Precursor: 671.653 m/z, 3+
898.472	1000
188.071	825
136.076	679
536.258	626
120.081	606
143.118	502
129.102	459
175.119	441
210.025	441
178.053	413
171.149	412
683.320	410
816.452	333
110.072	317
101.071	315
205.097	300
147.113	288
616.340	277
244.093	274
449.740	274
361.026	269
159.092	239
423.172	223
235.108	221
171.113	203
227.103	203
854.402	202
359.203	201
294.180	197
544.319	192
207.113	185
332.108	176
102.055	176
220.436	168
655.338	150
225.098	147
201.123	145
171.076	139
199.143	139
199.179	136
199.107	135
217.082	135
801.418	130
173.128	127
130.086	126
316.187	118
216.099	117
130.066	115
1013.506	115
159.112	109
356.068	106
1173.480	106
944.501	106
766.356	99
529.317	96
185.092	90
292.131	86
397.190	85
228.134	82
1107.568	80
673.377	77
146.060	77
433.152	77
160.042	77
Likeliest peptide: HGNNIFTSEDPEQNAALR
Probability: 0.90
Alternatives: none in contention
Modifications: none
Elemental formula: C84H129N27O31
Matched intensity: 33%
Cleavages seen: 8 of 17
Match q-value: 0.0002
Peak labels:
898.472	1000 (y8)
188.071	825 (unknown)
136.076	679 (unknown)
536.258	626 (b5)
120.081	606 (immonium F)
143.118	502 (unknown)
129.102	459 (unknown)
175.119	441 (y1)
210.025	441 (unknown)
178.053	413 (unknown)
171.149	412 (unknown)
683.320	410 (b6)
816.452	333 (unknown)
110.072	317 (immonium H)
101.071	315 (immonium Q)
205.097	300 (unknown)
147.113	288 (unknown)
616.340	277 (unknown)
244.093	274 (unknown)
449.740	274 (y8++)
361.026	269 (unknown)
159.092	239 (unknown)
423.172	223 (b4)
235.108	221 (unknown)
171.113	203 (unknown)
227.103	203 (unknown)
854.402	202 (unknown)
359.203	201 (unknown)
294.180	197 (unknown)
544.319	192 (y5)
207.113	185 (unknown)
332.108	176 (int. SED)
102.055	176 (immonium E)
220.436	168 (unknown)
655.338	150 (unknown)
225.098	147 (unknown)
201.123	145 (unknown)
171.076	139 (unknown)
199.143	139 (unknown)
199.179	136 (unknown)
199.107	135 (unknown)
217.082	135 (unknown)
801.418	130 (y7)
173.128	127 (unknown)
130.086	126 (unknown)
316.187	118 (unknown)
216.099	117 (unknown)
130.066	115 (unknown)
1013.506	115 (y9)
159.112	109 (unknown)
356.068	106 (unknown)
1173.480	106 (unknown)
944.501	106 (unknown)
766.356	99 (b7-H2O)
529.317	96 (unknown)
185.092	90 (unknown)
292.131	86 (unknown)
397.190	85 (unknown)
228.134	82 (unknown)
1107.568	80 (unknown)
673.377	77 (unknown)
146.060	77 (unknown)
433.152	77 (unknown)
160.042	77 (unknown)

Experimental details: The proteins underwent trypsin digestion. Acquisition was done on Orbitrap Fusion. Fragments with a clear isotope pattern were recalculated as singly charged ions.